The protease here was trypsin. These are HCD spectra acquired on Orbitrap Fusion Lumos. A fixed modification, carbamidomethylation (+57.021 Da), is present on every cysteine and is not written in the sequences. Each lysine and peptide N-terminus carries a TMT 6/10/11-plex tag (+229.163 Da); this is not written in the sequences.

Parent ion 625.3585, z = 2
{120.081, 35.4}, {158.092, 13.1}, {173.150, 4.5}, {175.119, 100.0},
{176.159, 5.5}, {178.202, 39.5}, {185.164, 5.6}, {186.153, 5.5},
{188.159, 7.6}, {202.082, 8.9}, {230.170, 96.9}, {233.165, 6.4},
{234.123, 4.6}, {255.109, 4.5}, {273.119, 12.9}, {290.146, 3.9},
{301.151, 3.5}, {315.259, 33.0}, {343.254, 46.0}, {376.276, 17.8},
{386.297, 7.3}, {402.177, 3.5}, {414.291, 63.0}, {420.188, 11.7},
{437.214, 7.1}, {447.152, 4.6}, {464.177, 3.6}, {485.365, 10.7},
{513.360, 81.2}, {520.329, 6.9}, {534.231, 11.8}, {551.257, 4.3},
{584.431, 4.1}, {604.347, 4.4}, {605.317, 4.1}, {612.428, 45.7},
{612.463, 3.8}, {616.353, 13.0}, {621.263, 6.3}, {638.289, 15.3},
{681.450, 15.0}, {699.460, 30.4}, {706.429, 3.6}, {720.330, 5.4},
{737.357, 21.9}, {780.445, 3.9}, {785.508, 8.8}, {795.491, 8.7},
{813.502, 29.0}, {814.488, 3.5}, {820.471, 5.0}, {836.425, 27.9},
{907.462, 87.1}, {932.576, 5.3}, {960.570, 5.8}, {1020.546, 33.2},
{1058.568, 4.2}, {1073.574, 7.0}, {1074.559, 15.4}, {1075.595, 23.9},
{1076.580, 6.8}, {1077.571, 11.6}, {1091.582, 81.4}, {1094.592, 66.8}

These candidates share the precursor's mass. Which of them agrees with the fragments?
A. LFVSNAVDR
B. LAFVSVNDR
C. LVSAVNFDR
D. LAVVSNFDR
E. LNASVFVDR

D, sequence LAVVSNFDR. b and y ions matched: 6 for A, 8 for B, 10 for C, 16 for D and 6 for E.

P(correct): 99%
Peaks accounted for: immonium F at 120.08, y1-NH3 at 158.09, y1 at 175.12, internal SN at 202.08, intact tag at 230.17, y2-NH3 at 273.12, y2 at 290.15, internal VSN at 301.15, a1 at 315.26, b1 at 343.25, a2 at 386.30, b2 at 414.29, y3-NH3 at 420.19, y3 at 437.21, internal SNFD at 464.18, a3 at 485.37, b3 at 513.36, y4-NH3 at 534.23, y4 at 551.26, a4 at 584.43, b4 at 612.43, p-H2O^2+ at 616.35, y5-NH3 at 621.26, y5 at 638.29, b5-H2O at 681.45, b5 at 699.46, y6-NH3 at 720.33, y6 at 737.36, a6 at 785.51, b6-H2O at 795.49, b6 at 813.50, y7 at 836.43, y8 at 907.46, a7 at 932.58, b7 at 960.57, b8-NH3 at 1058.57, b8 at 1075.60